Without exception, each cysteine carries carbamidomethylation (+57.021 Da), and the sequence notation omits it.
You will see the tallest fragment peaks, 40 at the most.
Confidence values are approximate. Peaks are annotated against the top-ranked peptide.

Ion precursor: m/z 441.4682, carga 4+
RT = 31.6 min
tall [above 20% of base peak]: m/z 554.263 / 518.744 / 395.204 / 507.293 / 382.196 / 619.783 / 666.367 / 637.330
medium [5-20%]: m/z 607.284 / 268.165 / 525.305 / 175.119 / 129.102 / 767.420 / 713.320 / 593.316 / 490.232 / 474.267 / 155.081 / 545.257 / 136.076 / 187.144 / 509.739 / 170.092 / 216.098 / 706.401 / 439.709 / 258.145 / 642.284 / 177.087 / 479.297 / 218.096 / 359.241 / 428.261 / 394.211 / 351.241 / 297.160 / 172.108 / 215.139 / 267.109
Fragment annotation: Y immonium 136.076 | int. PG 155.081 | y1 175.119 | b2 258.145 | int. PGI 268.165 | y6++ 382.196 | b4-H2O 394.211 | y3 395.204 | y7++ 439.709 | y8++ 490.232 | b5-H2O 507.293 | y9-H2O++ 509.739 | y9++ 518.744 | b5 525.305 | y10-H2O++ 545.257 | y10++ 554.263 | y5 607.284 | y11++ 619.783
Sequence: EKPGIMAGTDRPDYGR
Confidence: very strong
Close rivals: n/a
Calculated mass: 1761.8468 Da
Matched intensity: 66%
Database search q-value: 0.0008
Source protein: K(+)-insensitive pyrophosphate-energized proton pump (hppA, A0ABX6EN50)
Location: 576-591
Neutral mass: 1761.844 Da
Residues whose order the peaks leave open: E1-K2, P3-I5, P12-D13, Y14-G15

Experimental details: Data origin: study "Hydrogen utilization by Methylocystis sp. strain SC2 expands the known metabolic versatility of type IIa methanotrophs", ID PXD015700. Sample source (organism): Methylocystis hydrogenophila. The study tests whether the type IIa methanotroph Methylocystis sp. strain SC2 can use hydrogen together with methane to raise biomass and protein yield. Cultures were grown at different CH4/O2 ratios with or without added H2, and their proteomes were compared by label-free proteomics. Recorded for this sample: strain: SC2; material: cells. Digestion enzyme: trypsin. What were the spectra measured on? Q Exactive.